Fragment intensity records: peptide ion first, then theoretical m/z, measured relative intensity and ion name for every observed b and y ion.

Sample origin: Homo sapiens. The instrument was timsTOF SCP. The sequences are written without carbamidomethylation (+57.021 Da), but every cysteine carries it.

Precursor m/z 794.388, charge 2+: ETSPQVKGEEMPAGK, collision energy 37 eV
318.1296(619) (b3)
372.2242(674) (y4)
503.2646(337) (y5)
642.3093(999) (b6)
818.3713(582) (y8)
946.4662(221) (y9)
956.4683(343) (b9)
1045.5347(319) (y10)
1216.5514(172) (b11)

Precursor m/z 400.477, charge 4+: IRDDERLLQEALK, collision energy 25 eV
270.1924(276) (b2)
331.2340(736) (y3)
393.1987(999) (b6 2+)
449.7407(506) (b7 2+)
460.2766(404) (y4)
500.2463(429) (b4)
506.2827(676) (b8 2+)
570.3120(540) (b9 2+)
588.3351(268) (y5)

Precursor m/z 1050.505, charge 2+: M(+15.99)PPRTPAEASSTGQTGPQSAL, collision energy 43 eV
418.2296(660) (y4)
498.2493(471) (b4)
515.2824(908) (y5)
572.3038(999) (y6)
599.2970(883) (b5)
673.3516(545) (y7)
767.3869(487) (b7)
858.4316(578) (y9)
896.4294(512) (b8)
959.4792(495) (y10)
967.4666(512) (b9)
1133.5433(347) (y12)
1299.5997(264) (b13)
1427.6583(289) (b14)

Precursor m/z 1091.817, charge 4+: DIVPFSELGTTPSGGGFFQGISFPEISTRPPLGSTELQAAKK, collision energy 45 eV
229.1183(522) (b2)
328.1867(747) (b3)
659.3399(378) (b6)
842.4730(999) (y16 2+)
901.4666(819) (b8)
1214.1658(855) (y23 2+)

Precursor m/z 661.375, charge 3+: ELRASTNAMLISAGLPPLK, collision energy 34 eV
422.2196(101) (b8 2+)
454.3024(572) (y4)
487.7398(637) (b9 2+)
624.4079(203) (y6)
695.4451(232) (y7)
772.3948(449) (b7)
782.4771(543) (y8)
843.4319(876) (b8)
895.5612(999) (y9)
974.4724(449) (b9)
1087.5564(579) (b10)

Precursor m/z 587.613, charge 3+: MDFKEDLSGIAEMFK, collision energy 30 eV
294.1812(619) (y2)
394.1431(788) (b3)
398.2071(598) (y7 2+)
425.2217(156) (y3)
554.2643(646) (y4)
604.2868(686) (b11 2+)
625.3014(999) (y5)
651.2807(150) (b5)
684.3474(849) (y12 2+)
738.3855(605) (y6)
757.8816(544) (y13 2+)
766.3076(408) (b6)
795.4069(863) (y7)
815.3951(659) (y14 2+)
879.3917(578) (b7)
882.4390(482) (y8)
995.5230(367) (y9)
1023.4452(415) (b9)
1239.5925(415) (y11)

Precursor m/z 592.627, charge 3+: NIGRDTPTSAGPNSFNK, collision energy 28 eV
353.6796(930) (y6 2+)
377.6957(768) (b7 2+)
382.1903(635) (y7 2+)
408.2242(964) (y3)
417.7089(485) (y8 2+)
428.2196(849) (b8 2+)
495.2562(479) (y4)
507.2542(999) (b10 2+)
535.7649(659) (b11 2+)
560.2751(704) (y11 2+)
584.2913(115) (b12 2+)
609.2991(514) (y5)
641.3127(514) (b13 2+)
657.3315(779) (b6)
706.3519(554) (y6)
754.3842(219) (b7)
758.3630(728) (b15 2+)
763.3734(456) (y7)
774.8737(583) (y15 2+)
834.4105(681) (y8)
855.4319(144) (b8)
921.4424(716) (y9)
942.4639(502) (b9)
1013.5010(294) (b10)
1022.4902(399) (y10)
1070.5225(352) (b11)
1220.5906(427) (y12)
1629.7616(52) (b16)

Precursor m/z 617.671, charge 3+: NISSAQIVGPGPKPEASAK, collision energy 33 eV
228.1343(681) (b2)
253.1345(248) (y5 2+)
305.1819(24) (y3)
315.1663(88) (b3)
376.2191(497) (y4)
402.1983(227) (b4)
473.2354(214) (b5)
491.2718(278) (y10 2+)
505.2617(69) (y5)
519.7825(427) (y11 2+)
569.3168(230) (y12 2+)
601.2940(222) (b6)
602.3144(430) (y6)
625.8588(374) (y13 2+)
689.8881(702) (y14 2+)
725.4066(347) (y15 2+)
730.4094(267) (y7)
768.9227(297) (y16 2+)
812.4387(999) (y17 2+)
813.4465(473) (b8)
817.4308(219) (b17 2+)
827.4622(310) (y8)
868.9807(184) (y18 2+)
870.4680(115) (b9)
884.4836(256) (y9)
981.5364(318) (y10)
1038.5579(264) (y11)
1137.6262(345) (y12)
1250.7103(168) (y13)

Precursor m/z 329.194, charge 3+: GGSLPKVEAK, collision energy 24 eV
218.1499(418) (y2)
336.2080(999) (y6 2+)
347.1925(260) (y3)
392.7500(531) (y7 2+)
436.2660(349) (y8 2+)
446.2609(178) (y4)
574.3559(534) (y5)
671.4086(422) (y6)

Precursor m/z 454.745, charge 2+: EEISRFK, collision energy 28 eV
259.0925(222) (b2)
294.1812(294) (y2)
450.2823(279) (y3)
537.3143(846) (y4)
615.3097(258) (b5)
650.3984(999) (y5)
762.3781(156) (b6)
779.4410(396) (y6)

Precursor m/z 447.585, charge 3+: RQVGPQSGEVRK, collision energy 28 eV
303.2139(509) (y2)
384.2354(175) (b3)
441.2568(400) (b4)
479.2592(460) (y9 2+)
528.7935(604) (y10 2+)
531.3250(555) (y4)
588.3464(609) (y5)
666.3682(275) (b6)
675.3784(999) (y6)
753.4002(390) (b7)

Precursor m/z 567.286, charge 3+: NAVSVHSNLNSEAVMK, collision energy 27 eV
278.1533(414) (y2)
285.1557(561) (b3)
372.1878(768) (b4)
377.2217(550) (y3)
389.6918(603) (y7 2+)
405.1987(709) (b8 2+)
448.2588(514) (y4)
577.3014(402) (y5)
615.3008(538) (y11 2+)
664.3334(443) (y6)
664.8350(514) (y12 2+)
708.3510(993) (y13 2+)
757.8852(999) (y14 2+)
778.3763(236) (y7)
891.4604(520) (y8)
922.4741(278) (b9)
1005.5034(248) (y9)
1092.5354(230) (y10)